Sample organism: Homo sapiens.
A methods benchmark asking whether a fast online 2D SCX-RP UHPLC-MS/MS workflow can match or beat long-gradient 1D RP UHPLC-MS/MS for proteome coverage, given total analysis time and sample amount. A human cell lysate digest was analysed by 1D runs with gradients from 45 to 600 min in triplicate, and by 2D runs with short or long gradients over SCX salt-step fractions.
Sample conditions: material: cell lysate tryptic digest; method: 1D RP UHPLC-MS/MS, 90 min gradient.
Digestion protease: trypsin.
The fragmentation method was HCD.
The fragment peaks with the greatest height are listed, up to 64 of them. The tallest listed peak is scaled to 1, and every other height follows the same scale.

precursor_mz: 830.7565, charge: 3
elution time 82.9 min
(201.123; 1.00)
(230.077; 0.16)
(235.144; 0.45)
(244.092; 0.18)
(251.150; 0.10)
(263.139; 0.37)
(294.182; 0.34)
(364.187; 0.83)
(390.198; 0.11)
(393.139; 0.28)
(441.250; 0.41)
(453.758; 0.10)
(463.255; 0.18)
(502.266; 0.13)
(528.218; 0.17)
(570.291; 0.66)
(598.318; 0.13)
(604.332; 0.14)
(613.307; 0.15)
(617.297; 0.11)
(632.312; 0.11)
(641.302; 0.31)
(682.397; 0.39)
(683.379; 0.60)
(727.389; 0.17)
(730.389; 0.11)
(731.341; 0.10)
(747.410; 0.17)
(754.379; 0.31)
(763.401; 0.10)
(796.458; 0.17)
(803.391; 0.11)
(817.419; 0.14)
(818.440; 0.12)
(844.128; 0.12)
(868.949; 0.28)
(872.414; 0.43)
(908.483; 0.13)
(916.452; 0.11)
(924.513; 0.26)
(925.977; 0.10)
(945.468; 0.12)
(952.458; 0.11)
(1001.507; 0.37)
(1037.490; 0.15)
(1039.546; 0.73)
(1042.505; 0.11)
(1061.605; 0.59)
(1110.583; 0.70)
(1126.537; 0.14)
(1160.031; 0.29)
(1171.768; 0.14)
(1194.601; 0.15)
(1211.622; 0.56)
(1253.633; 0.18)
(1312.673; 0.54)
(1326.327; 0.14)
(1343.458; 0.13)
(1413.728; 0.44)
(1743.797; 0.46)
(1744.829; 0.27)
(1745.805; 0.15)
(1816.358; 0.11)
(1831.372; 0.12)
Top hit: TVYVGNLN[Deamidated]SQTTTADQLLEFFK
Probability correct: 50%
Alternative assignments: TVYVGNLNSQTTTADQLLEFFK isolated at M+1 [25%]; TVYVGNLNSQ[Deamidated]TTTADQLLEFFK [20%]; TVYVGN[Deamidated]LNSQTTTADQLLEFFK [5%]
Protein's organism: Homo sapiens
Observed mass: 2489.248 Da
Matched peaks for the first candidate:
  201.12 b2
  235.14 internal VY-CO
  244.09 internal DQ
  263.14 internal VY
  294.18 y2
  364.19 b3
  441.25 y3
  453.76 y7-H2O++
  463.26 b4
  502.27 b5-H2O
  570.29 y4
  617.30 b6-NH3
  683.38 y5
  747.41 b7
  796.46 y6
  872.41 y15++
  924.51 y7
  1039.55 y8
  1110.58 y9
  1194.60 y10-NH3
  1211.62 y10
  1312.67 y11
  1413.73 y12